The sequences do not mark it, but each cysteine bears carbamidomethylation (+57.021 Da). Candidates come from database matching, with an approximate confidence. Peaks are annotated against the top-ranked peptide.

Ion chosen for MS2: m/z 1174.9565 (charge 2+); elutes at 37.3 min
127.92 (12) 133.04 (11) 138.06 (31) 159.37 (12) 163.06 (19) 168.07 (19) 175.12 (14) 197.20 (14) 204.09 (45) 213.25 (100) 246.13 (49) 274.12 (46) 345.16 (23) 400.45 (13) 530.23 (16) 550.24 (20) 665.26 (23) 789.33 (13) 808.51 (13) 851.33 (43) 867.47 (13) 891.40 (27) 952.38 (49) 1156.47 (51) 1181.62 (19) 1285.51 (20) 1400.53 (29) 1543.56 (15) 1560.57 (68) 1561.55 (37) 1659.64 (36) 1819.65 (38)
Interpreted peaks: y1 175.12; y4 550.24; y5 665.26; y7 851.33; y8 952.38; y10 1156.47; y11 1285.51; y12 1400.53; y13 1560.57; y14 1659.64; y15 1819.65; b2 274.12; b3 345.16; b5 530.23; b7 789.33; y13-NH3 1543.56; a1 133.04; a2 246.13
Candidates, best first:
1. CIAGQCVCDEGFTGEDCSQR (0.99)
Modified residues: only the fixed ones; Error: +2.5 ppm; From protein: Tenascin isoform X1 (tnca, A0AB32TRK9); Species: Danio rerio; Measured neutral mass: 2347.898 Da

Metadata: The biological material was derived from Danio rerio. GI tract homogenized in 1% SDS with sonication; proteins run ~2 cm into 12% SDS-PAGE, in-gel reduction, alkylation and trypsin digestion; peptides extracted with formic acid/acetonitrile; label-free LC-MS/MS on Q Exactive HF. Experimental condition: material: gastrointestinal tract. Digestion: trypsin. Instrument: Q Exactive HF; fragmentation: HCD.